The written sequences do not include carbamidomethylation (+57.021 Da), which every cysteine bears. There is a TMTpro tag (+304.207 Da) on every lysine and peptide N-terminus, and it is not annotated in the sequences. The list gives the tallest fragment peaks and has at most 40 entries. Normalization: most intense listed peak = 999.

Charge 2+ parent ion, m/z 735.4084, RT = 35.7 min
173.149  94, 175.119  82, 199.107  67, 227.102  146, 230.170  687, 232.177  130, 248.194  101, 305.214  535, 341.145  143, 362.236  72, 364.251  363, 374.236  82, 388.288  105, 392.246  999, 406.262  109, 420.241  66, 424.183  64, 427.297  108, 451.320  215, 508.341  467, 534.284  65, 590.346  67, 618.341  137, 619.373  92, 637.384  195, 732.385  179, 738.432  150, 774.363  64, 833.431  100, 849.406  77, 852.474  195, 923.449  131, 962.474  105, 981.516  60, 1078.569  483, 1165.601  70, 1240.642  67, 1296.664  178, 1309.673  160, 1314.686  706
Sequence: SPENTEGK
Confidence in the match: 99%
Molecular formula: C50[13C]14H106N12[15N]4O22 | Precursor mass error: +0.3 ppm | Cleavages seen: 7 of 7 | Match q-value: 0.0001 | Protein: High mobility group nucleosome-binding domain-containing protein 3 (Hmgn3, Q9DCB1) | Position in protein: 6-13 | Species: Mus musculus | Precursor neutral mass: 1468.802 Da
Annotated peaks: 199.11 int PE-CO; 227.10 int PE; 305.21 tag ion; 341.15 int PEN; 364.25 a1; 392.25 b1; 451.32 y1; 508.34 y2; 590.35 a3; 618.34 b3; 619.37 y3-H2O; 637.38 y3; 732.39 b4; 738.43 y4; 833.43 b5; 852.47 y5; 962.47 b6; 981.52 y6; 1078.57 y7

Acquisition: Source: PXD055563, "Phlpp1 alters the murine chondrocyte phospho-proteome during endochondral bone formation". The sample originates from Mus musculus. Sample details: material: chondrocytes; extract: total protein (unenriched); fraction: 08. Proteolysis: trypsin. The spectra were recorded on Orbitrap Fusion Lumos.